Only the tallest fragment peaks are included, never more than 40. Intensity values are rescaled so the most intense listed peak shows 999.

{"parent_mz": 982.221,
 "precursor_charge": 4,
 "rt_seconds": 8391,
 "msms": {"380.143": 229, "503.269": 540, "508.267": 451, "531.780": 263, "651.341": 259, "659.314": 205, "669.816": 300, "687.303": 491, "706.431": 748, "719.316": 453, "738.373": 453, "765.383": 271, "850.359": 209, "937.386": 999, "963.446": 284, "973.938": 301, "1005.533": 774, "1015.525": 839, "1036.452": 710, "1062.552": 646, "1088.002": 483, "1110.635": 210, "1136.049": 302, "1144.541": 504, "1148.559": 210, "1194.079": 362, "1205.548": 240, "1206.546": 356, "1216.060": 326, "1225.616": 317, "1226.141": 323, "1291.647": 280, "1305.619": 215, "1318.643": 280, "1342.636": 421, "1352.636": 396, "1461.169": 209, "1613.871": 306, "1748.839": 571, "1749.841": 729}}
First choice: EHGTQLVLTSDPMEAAHGSNVLVTDTWVSMGQEEEK
Confidence: probable, 90%
Chemical formula: C166H261N45O61S2 | Monoisotopic mass: 3924.8146 Da | Share of listed intensity explained: 27% | Bonds covered: 9 of 35 | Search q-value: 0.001 | Taxon: Sparus aurata | Precursor neutral mass: 3924.855 Da
Peak identities:
719.316 → y6
850.359 → y7
937.386 → y8
1036.452 → y9
765.383 → b7
1088.002 → b21++
1144.541 → b22++
1194.079 → b23++
1352.636 → b26++

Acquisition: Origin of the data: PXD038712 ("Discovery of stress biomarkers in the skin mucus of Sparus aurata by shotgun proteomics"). Material from Sparus aurata was analysed. Sample details: material: skin mucus; treatment: hypoxia. Protein digestion was performed with trypsin. Spectrometer: Q Exactive.